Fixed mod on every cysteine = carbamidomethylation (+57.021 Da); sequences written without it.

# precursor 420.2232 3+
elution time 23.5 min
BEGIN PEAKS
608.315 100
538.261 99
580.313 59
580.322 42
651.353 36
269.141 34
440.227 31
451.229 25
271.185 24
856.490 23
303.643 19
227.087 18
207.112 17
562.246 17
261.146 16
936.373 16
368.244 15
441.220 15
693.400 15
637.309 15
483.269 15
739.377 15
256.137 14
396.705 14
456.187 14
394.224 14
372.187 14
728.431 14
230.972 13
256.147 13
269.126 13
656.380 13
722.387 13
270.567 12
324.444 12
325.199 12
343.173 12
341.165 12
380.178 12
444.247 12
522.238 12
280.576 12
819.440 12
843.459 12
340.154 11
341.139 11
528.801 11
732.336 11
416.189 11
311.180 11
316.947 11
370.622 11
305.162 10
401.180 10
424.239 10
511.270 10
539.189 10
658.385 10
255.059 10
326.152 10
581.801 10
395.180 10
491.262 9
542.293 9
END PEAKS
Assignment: PARDPALSFER - 0.99
Elemental formula: C55H87N17O17 | Calculated monoisotopic mass: 1257.6466 Da | Mass error: +0.9 ppm | Bonds covered: 6 of 10 | Protein match: P-type Zn(2+) transporter (CCNA_02811, A0A0H3CA19) | Protein positions: 215-225 | Protein's organism: Caulobacter vibrioides
Annotated peaks:
- b6, 608.315
- y4, 538.261
- a6, 580.322
- y5, 651.353
- b5^2, 269.141
- b4, 440.227
- y3, 451.229
- y6, 722.387
- b3, 325.199
- ARD internal, 343.173
- y7, 819.440

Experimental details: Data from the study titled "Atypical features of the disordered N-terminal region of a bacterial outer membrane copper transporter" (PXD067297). Biological source: Caulobacter vibrioides NA1000. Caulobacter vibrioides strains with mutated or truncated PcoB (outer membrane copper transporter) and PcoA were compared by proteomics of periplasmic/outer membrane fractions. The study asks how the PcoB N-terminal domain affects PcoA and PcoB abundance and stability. Proteins were proteolysed with trypsin. The mass spectrometer was timsTOF Pro.